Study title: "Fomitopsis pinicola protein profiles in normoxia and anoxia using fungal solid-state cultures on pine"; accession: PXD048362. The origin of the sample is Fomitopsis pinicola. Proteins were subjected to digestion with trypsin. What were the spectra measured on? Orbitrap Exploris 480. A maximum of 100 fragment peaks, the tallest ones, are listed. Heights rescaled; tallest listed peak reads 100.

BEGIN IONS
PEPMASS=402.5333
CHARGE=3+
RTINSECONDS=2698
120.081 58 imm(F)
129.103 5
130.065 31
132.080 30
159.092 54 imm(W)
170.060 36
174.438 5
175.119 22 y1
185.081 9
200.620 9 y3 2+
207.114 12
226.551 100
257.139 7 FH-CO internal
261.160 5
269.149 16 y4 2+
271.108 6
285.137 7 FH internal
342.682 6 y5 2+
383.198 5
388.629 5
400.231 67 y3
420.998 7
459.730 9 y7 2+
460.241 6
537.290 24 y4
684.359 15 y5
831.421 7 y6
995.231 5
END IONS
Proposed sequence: WTSFFHPQR (very strong, 99%)
Elemental formula: C58H76N16O13
Mass error: +0.2 ppm
Bond coverage: 6 of 8
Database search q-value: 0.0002
Protein: Glycoside hydrolase family 31 protein (DAEQUDRAFT_676796, A0A165MBC5)
Protein positions: 570-578
Order not fixed by the main ion series: W1-T2, P7-Q8